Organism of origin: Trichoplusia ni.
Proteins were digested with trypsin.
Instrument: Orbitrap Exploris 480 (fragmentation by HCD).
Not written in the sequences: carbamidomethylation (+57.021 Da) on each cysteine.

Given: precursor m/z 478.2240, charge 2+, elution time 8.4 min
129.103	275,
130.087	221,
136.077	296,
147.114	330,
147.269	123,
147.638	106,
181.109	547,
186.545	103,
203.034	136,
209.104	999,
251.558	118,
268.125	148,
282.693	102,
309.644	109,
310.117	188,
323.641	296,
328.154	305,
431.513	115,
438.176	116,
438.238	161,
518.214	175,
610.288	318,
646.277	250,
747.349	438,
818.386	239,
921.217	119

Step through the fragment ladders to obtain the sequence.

The precursor at m/z 478.2240 with charge 2+ has a neutral mass of 954.433 Da.

y ladder, starting at 19.018 for water plus a proton, read from the C-terminus:
y1 147.114: +128.096 = K
y3 438.238: +291.124 = a gap that could be Q + Y
y5 610.288: +172.050 = a gap that could be D + G
y6 747.349: +137.061 = H
y7 818.386: +71.037 = A
Delta (MH+ - last y): 137.05 = H

b series | from N-terminus | start H+ (1.007):
b2 209.104: +208.097 = a gap that could be A + H
b? 518.214: +309.110 = an unassigned stretch
b? 646.277: +128.063 = Q
(MH+ - H2O) less the final b ion: 291.15 = a gap that could be K + Y

From b 646.277, y 147.114 and the neutral mass: 163.06 = Y

Sequence with mass gaps: HAH[172.050 Da]QYK.

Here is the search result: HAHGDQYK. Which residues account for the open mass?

Gap 172.050 -> GD (172.048)
Peptide mass: 954.431 Da (calculated).

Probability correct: 99%
Ions assigned: {"129.103": "y1-H2O", "130.087": "y1-NH3", "136.077": "imm Y", "147.114": "y1", "181.109": "a2", "209.104": "b2", "310.117": "internal HGD", "323.641": "b6²⁺", "328.154": "b3-H2O", "438.176": "internal HGDQ", "438.238": "y3", "518.214": "b5", "610.288": "y5", "646.277": "b6", "747.349": "y6", "818.386": "y7"}